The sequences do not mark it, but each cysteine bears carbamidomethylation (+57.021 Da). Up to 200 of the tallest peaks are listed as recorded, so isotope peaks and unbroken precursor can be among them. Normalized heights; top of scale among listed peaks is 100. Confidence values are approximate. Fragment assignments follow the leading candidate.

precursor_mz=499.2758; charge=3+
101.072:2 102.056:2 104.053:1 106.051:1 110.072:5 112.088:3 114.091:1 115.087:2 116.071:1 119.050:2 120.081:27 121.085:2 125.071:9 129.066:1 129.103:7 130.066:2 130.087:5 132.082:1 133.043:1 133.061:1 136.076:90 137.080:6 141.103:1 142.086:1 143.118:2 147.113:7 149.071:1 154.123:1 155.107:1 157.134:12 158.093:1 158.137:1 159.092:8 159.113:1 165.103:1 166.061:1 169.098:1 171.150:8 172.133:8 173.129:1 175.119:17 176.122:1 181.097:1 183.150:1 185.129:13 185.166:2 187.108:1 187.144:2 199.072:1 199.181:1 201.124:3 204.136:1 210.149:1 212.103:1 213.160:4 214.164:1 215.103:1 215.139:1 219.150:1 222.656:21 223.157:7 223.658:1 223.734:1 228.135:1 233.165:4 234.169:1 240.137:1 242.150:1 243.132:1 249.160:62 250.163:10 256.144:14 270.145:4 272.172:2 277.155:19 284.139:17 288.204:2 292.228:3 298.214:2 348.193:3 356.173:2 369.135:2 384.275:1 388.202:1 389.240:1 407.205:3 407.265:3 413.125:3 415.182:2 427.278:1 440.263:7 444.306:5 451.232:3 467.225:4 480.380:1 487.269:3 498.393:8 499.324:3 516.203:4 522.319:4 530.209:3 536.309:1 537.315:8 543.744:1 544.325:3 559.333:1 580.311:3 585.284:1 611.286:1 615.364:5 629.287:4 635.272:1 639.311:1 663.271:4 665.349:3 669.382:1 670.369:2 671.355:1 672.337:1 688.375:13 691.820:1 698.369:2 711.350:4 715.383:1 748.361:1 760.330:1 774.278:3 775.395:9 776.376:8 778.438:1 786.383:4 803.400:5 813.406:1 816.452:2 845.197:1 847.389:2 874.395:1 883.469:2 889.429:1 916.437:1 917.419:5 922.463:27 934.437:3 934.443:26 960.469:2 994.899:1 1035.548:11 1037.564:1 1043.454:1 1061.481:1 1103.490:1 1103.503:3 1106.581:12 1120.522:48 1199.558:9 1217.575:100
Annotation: 147.113: y1, 407.265: y3, 204.136: y3(2+), 544.325: y4, 615.364: y5, 775.395: y6, 388.202: y6(2+), 922.463: y7, 1035.548: y8, 1106.581: y9, 277.155: b2, 129.103: y1-H2O, 130.087: y1-NH3, 249.160: a2, 298.214: internal IAL, 348.193: internal YIA, 356.173: internal AHF, 369.135: internal CAH, 516.203: internal FCAH, 110.072: H immonium, 120.081: F immonium, 133.043: C(cam) immonium, 136.076: Y immonium, 121.085: F immonium 13C, 137.080: Y immonium 13C, 250.163: a2 13C
Possible peptides:
1. LYIALFCAHFIK (very high, 99%)
Modified residues: only the fixed ones; Formula: C74H110N16O15S; Precursor mass error: -0.1 ppm; Intensity explained: 38%; Bonds covered: 9 of 11; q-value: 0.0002; Precursor neutral mass: 1494.806 Da; Residues whose order the peaks leave open: L1-Y2, F10-I11

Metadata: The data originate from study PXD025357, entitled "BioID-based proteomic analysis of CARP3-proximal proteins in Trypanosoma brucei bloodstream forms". The specimen is from Trypanosoma brucei. Sample conditions: material: cells; time: bloodstream form. Protein digestion was performed with trypsin. What were the spectra measured on? Q Exactive. Multiply charged fragments may be listed at their singly charged m/z, since the data were charge-deconvoluted.